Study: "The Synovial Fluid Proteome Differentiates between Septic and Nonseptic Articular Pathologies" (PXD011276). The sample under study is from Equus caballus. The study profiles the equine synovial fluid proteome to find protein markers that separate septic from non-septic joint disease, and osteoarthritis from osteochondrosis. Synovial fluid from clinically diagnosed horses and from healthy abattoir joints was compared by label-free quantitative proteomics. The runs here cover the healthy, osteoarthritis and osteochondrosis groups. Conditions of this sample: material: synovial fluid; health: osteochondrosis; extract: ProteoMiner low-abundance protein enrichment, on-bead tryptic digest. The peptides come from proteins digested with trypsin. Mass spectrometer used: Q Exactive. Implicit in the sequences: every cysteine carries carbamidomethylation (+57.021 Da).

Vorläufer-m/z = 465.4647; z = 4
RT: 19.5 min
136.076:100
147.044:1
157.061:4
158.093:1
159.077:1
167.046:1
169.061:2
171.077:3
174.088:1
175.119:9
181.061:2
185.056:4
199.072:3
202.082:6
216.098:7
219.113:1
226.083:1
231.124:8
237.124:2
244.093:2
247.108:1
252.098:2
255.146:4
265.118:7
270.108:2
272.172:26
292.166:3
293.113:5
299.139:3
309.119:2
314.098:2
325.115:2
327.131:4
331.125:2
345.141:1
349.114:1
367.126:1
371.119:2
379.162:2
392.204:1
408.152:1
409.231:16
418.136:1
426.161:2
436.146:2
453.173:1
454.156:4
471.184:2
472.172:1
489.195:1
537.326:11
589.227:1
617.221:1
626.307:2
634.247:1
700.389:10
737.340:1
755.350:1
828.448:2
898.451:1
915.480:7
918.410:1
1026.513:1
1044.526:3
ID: SNEGTYYESQYKHPR
Match probability: 0.99
Alternatives: nothing close
Mods: none
Theoretical neutral mass: 1857.8282 Da
Error: +0.8 ppm
Intensity explained: 81%
Bond coverage: 11 of 14
Species: Equus caballus
Precursor neutral mass: 1857.830 Da
Peak identities: y1 at 175.119, y2 at 272.172, y3 at 409.231, y4 at 537.326, y5 at 700.389, y6 at 828.448, y7 at 915.480, y8 at 1044.526, b2 at 202.082, b3 at 331.125, b5 at 489.195, y1-NH3 at 158.093, y2-NH3 at 255.146, y3-NH3 at 392.204, y7-NH3 at 898.451, y8-H2O at 1026.513, b2-NH3 at 185.056, b3-NH3 at 314.098, b4-NH3 at 371.119, b5-H2O at 471.184, b5-NH3 at 472.172, b6-H2O at 634.247, a2 at 174.088, int(GT) at 159.077, int(SQ) at 216.098, int(NE-H2O) at 226.083, int(TY-CO) at 237.124, int(NE) at 244.093, int(TY-H2O) at 247.108, int(TY) at 265.118, int(YK) at 292.166, int(YE) at 293.113, int(ESQ-H2O) at 327.131, int(ESQ) at 345.141, int(SQY) at 379.162, immonium Y at 136.076